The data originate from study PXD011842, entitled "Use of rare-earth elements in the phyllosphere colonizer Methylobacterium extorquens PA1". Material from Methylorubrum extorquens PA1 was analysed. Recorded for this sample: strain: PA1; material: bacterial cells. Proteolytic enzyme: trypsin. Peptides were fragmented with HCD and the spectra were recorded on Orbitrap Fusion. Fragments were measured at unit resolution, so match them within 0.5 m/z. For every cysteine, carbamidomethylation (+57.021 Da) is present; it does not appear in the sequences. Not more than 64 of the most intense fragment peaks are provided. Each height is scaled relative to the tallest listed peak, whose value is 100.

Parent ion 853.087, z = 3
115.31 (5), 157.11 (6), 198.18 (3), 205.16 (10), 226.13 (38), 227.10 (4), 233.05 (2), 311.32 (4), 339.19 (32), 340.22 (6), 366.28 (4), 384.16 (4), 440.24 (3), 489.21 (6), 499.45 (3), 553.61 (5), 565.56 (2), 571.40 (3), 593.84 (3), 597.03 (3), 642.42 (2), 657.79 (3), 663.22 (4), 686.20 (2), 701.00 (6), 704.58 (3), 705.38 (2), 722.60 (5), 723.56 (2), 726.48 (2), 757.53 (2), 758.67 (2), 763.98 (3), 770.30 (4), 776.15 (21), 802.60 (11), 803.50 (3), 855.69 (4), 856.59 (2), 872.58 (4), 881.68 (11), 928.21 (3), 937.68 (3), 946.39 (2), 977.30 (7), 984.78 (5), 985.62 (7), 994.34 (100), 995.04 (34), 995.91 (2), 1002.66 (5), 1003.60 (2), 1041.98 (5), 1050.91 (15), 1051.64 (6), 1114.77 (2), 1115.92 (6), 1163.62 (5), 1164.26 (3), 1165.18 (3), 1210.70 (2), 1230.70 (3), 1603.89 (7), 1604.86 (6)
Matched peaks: 205.16 a2 | 226.13 y3^2 | 233.05 b2 | 440.24 b4-H2O | 571.40 b5 | 726.48 y5 | 776.15 y19^3 | 802.60 y12^2 | 855.69 y6 | 856.59 y6+i | 881.68 y14^2 | 994.34 y16^2 | 1002.66 y7 | 1003.60 y7+i | 1050.91 y17^2 | 1051.64 b10 | 1114.77 y18^2 | 1230.70 y9 | 1603.89 y12 | 1604.86 y12+i
Best match: TMPQLPQGTPFEDLFEEFFKR
Posterior probability: 99%
Mods: none
Calculated monoisotopic mass: 2556.2359 Da
Matched intensity: 53%
Bonds covered: 12 of 20
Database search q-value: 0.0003
Observed mass: 2556.239 Da
Order not fixed by the main ion series: T1-M2, P6-Q7, G8-T9, F11-E12, D13-L14, E17-F18, F19-R21